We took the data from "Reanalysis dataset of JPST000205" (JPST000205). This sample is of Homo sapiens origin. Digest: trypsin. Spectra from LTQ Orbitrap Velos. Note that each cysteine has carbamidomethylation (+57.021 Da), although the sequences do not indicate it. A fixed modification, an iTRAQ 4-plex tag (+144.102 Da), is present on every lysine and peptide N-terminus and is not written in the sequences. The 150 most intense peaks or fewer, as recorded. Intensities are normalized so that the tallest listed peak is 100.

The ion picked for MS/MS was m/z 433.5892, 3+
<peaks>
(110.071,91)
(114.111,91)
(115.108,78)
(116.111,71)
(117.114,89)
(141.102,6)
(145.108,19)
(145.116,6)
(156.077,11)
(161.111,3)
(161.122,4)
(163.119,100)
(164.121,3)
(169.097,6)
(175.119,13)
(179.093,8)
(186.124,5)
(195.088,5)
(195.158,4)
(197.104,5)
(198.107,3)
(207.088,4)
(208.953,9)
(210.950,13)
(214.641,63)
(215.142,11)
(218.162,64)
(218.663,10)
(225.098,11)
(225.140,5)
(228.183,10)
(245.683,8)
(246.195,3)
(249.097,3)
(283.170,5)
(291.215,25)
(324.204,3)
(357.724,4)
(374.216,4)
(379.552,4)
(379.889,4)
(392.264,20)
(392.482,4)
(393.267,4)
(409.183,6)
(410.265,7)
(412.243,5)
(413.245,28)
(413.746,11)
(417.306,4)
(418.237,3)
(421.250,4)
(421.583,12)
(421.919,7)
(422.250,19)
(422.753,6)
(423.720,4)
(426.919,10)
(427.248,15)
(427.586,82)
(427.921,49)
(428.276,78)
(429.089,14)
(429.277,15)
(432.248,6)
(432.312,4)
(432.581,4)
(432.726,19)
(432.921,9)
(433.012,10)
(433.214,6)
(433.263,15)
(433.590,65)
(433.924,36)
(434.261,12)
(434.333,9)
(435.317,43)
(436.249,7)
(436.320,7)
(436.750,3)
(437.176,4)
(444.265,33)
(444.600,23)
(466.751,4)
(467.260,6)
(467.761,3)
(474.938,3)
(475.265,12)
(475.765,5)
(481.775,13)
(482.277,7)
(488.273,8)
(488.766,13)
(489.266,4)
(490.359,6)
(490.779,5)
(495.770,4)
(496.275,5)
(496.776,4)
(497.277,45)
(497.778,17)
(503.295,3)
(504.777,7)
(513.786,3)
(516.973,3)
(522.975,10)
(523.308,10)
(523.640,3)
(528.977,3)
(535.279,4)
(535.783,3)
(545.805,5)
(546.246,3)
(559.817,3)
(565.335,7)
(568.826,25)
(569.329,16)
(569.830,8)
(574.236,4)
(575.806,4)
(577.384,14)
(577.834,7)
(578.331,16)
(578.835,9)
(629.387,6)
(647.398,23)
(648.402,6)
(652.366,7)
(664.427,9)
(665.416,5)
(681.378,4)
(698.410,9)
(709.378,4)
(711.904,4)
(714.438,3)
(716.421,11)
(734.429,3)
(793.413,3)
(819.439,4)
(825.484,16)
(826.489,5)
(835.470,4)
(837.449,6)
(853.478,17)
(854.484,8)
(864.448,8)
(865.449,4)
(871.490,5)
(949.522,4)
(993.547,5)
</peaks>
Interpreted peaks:
m/z 291.215: y(1)+
m/z 428.276: y(2)+
m/z 214.641: y(2)++
m/z 565.335: y(3)+
m/z 283.170: y(3)++
m/z 652.366: y(4)+
m/z 417.306: b(1)+
m/z 647.398: b(3)+
m/z 324.204: b(3)++
m/z 734.429: b(4)+
m/z 871.490: b(5)+
m/z 436.249: b(5)++
m/z 504.777: b(6)++
m/z 410.265: y(2)-H2O+
m/z 864.448: y(6)-H2O+
m/z 629.387: b(3)-H2O+
m/z 716.421: b(4)-H2O+
m/z 853.478: b(5)-H2O+
m/z 495.770: b(6)-H2O++
m/z 490.359: a(2)+
m/z 427.586: precursor-H2O+++
m/z 433.590: precursor+++
m/z 110.071: immonium H
m/z 114.111: reporter ion
m/z 115.108: reporter ion
m/z 116.111: reporter ion
m/z 117.114: reporter ion
m/z 215.142: y(2)++ isotope
m/z 427.921: precursor-H2O+++ isotope
m/z 429.277: y(2)+ isotope
m/z 433.924: precursor+++ isotope
m/z 434.261: precursor+++ 2nd isotope
m/z 436.750: b(5)++ isotope
m/z 648.402: b(3)+ isotope
m/z 854.484: b(5)-H2O+ isotope
m/z 865.449: y(6)-H2O+ isotope
Proposed sequence: KTESHHK - 95%
PTMs: only the fixed ones
Formula: C48[13C]9H95N16[15N]3O15
Precursor error: -0.8 ppm
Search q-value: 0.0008